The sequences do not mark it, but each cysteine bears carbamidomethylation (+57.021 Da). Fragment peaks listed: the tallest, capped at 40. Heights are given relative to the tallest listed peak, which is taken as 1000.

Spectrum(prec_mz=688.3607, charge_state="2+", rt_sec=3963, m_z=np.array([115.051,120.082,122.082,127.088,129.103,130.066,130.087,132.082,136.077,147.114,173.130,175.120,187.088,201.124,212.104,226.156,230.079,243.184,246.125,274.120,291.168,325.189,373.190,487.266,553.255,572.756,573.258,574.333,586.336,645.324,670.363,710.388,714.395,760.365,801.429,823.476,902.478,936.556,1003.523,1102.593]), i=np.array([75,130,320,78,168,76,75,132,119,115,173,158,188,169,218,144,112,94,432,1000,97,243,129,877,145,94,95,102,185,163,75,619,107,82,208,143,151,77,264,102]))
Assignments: 274.120 = b2, 487.266 = y5, 246.125 = a2, 1003.523 = y10, 325.189 = QVP internal, 212.104 = PGG internal, 801.429 = y8, 586.336 = y6, 173.130 = VT-CO internal, 201.124 = VT internal, 175.120 = y1, 902.478 = y9, 373.190 = b3, 714.395 = y7, 1102.593 = y11, 115.051 = GG internal
Top hit: SWVTTSQVPGGTR
Posterior probability: 0.90
Calculated mass: 1374.6892 Da; Error: +12.8 ppm; Bonds covered: 8 of 12; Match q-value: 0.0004

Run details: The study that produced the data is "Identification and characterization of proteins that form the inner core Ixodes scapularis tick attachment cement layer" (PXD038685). The study covers Ixodes scapularis and Oryctolagus cuniculus. The study identifies proteins forming the inner core layer of Ixodes scapularis attachment cement, aiming to find targets whose disruption would prevent tick feeding. Cement was isolated by laser-capture microdissection from cryosections of rabbit skin biopsies at sites where adult female ticks had been attached for 6 h or 24 h, and proteins were identified by LC-MS/MS, with unfed tick mouthparts used for comparison. The sample: extract: urea protein extract, trypsin digest. Proteins were proteolysed with trypsin. These spectra were measured on Q Exactive HF.